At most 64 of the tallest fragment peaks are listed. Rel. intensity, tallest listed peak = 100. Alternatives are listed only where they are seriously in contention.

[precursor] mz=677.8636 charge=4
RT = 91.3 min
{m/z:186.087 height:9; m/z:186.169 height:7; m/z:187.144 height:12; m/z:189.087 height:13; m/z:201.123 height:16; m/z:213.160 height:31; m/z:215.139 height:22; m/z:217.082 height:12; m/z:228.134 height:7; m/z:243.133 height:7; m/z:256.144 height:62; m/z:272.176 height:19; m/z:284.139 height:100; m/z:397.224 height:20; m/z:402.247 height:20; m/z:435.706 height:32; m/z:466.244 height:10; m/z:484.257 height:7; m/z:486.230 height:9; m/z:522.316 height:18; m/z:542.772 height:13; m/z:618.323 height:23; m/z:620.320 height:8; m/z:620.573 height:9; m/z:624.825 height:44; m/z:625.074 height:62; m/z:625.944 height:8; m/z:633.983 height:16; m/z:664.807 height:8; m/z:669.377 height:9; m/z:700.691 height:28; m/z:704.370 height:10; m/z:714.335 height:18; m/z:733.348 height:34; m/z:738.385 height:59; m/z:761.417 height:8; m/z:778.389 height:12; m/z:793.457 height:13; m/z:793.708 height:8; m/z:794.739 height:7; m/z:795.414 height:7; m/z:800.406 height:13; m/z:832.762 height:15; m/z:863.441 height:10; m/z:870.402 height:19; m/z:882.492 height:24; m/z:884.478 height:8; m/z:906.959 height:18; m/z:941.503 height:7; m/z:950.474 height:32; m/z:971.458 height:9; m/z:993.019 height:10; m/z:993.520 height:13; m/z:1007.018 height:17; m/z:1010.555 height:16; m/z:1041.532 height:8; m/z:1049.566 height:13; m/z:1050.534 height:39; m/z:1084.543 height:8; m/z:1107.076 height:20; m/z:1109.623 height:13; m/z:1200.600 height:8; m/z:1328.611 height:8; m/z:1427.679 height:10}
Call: LVPWLSISSGLKVEDLTHDTDVQR 0.99
PTMs: none | Molecular formula: C120H194N32O39 | Mass error: +2.7 ppm | Share of listed intensity explained: 77% | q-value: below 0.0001
Peak labels:
- internal-LT-CO, 187.144
- internal-DT-CO, 189.087
- internal-LS, 201.123
- b2, 213.160
- internal-LT, 215.139
- internal-DT, 217.082
- internal-VQ, 228.134
- internal-PW-CO, 256.144
- internal-PW, 284.139
- internal-PWL, 397.224
- y3, 402.247
- y7(2+), 435.706
- internal-PWLS, 484.257
- y8(2+), 486.230
- y9(2+), 542.772
- y5, 618.323
- y22(4+), 624.825
- y22(4+) iso1, 625.074
- y17(3+), 633.983
- y11(2+), 664.807
- y19(3+), 700.691
- y12(2+), 714.335
- y6, 733.348
- y20(3+), 738.385
- y13(2+), 778.389
- y21(3+), 800.406
- y22(3+), 832.762
- y15(2+), 863.441
- y7, 870.402
- y16(2+), 906.959
- y17(2+), 950.474
- y8, 971.458
- y18(2+), 1007.018
- y19-H2O(2+), 1041.532
- y19(2+), 1050.534
- y9, 1084.543
- y20(2+), 1107.076
- y11, 1328.611
- y12, 1427.679

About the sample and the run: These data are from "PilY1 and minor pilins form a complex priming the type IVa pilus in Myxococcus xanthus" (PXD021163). Sample origin: Myxococcus xanthus DK 1622. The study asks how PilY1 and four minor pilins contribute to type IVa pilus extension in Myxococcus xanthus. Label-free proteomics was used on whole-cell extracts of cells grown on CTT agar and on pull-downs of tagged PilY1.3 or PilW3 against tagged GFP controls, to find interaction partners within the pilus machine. The protease used was trypsin. Instrument for these spectra: Q Exactive.